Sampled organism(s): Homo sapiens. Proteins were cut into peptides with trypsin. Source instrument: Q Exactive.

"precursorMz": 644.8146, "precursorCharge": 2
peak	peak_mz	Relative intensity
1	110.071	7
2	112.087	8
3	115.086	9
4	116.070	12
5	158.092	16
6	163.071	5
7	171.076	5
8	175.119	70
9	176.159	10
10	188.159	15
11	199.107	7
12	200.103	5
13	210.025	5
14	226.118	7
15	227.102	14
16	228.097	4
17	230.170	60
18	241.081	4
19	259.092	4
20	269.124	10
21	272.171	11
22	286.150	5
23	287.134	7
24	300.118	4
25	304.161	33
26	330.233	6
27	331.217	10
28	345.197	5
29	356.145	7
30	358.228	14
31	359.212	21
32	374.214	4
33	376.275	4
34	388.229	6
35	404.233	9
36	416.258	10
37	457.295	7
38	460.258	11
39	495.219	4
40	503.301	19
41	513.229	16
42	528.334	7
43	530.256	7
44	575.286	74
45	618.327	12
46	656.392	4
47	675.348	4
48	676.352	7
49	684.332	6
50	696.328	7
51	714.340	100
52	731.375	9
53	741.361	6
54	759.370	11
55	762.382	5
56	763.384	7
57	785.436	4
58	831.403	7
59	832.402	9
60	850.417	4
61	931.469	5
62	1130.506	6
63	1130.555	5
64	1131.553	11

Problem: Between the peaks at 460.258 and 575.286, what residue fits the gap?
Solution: With a residue mass of 115.027, aspartate (D) matches the gap of 115.028.

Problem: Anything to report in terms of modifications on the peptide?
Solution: Yes, the peptide bears a TMT 6/10/11-plex tag on the N-terminus.

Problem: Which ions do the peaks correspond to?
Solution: y1 +R = 175.119, y2 +E = 304.161, y4 +PE = 530.256, y6 +PS = 714.340, b1 +[TMT6plex]-E = 359.212, b2 +T = 460.258, b3 +D = 575.286, b5 +PS = 759.370, y1-NH3 = 158.092, y2-H2O = 286.150, y2-NH3 = 287.134, y4-NH3 = 513.229, y6-H2O = 696.328, b5-H2O = 741.361, a1 = 331.217, a5 = 731.375, internal PE-CO = 199.107, internal PE = 227.102, internal EE-H2O = 241.081, internal EE = 259.092, internal DPS = 300.118, internal PEE = 356.145, imm R-NH3 = 112.087, tag ion = 230.170

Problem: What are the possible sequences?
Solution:
#1 [TMT6plex]-ETDPSPEER [0.99]

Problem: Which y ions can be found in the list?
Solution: y1, y2, y4 and y6.

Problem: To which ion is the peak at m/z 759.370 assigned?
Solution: It is b5 at m/z 759.370: the first 5 residues (ETDPS), charge 1+.

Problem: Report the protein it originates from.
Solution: Band 4.1-like protein 1 (EPB41L1, Q9H4G0), residues 866 to 874.

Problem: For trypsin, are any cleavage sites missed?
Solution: No.